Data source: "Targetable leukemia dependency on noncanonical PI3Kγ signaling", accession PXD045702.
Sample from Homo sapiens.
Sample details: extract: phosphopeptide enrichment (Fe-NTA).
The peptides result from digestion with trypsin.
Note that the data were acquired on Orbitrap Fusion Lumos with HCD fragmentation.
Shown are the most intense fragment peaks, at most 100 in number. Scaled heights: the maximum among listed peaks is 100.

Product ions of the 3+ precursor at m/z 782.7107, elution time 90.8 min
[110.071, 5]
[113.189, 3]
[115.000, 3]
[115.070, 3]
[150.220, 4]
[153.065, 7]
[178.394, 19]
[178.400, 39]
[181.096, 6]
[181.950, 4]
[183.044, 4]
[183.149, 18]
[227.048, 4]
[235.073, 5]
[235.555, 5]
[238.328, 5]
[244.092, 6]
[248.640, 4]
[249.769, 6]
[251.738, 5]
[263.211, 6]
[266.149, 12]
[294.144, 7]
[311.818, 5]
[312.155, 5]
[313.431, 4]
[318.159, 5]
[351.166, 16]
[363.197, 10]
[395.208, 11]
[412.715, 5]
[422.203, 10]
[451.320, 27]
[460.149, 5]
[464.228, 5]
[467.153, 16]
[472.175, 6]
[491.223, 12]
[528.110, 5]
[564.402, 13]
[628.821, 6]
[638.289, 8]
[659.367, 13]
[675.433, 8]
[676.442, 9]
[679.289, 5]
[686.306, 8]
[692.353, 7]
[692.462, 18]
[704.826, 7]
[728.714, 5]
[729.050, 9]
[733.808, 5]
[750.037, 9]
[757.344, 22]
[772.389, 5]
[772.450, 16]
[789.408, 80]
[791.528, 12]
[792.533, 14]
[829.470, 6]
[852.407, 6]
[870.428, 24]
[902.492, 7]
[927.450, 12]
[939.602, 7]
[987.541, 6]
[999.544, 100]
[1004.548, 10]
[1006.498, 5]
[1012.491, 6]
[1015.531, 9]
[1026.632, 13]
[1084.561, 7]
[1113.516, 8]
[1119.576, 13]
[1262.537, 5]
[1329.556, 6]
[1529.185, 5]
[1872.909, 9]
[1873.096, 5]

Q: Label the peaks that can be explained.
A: 235.073 = internal-SM[+15.9949] | 244.092 = internal-GGE | 363.197 = y3 | 395.208 = y7²⁺ | 659.367 = b4-H3PO4 | 686.306 = b3 | 692.353 = y6 | 757.344 = b4 | 772.389 = y7-NH3 | 772.450 = b5-H3PO4 | 789.408 = y7 | 829.470 = b6-H3PO4 | 870.428 = b5 | 902.492 = y8 | 927.450 = b6 | 999.544 = y9 | 1015.531 = b8-H3PO4 | 1113.516 = b8 | 1329.556 = b10-H2O

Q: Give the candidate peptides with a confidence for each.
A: [+304.2071]-S[+79.9663]VDAIGGESM[+15.9949]PIPTIDTSR (very strong, 99%)

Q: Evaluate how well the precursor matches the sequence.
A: m/z calculated: 782.7122. Resulting error: -1.9 ppm.

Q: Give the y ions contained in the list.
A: y3, y6, y7, y8 and y9.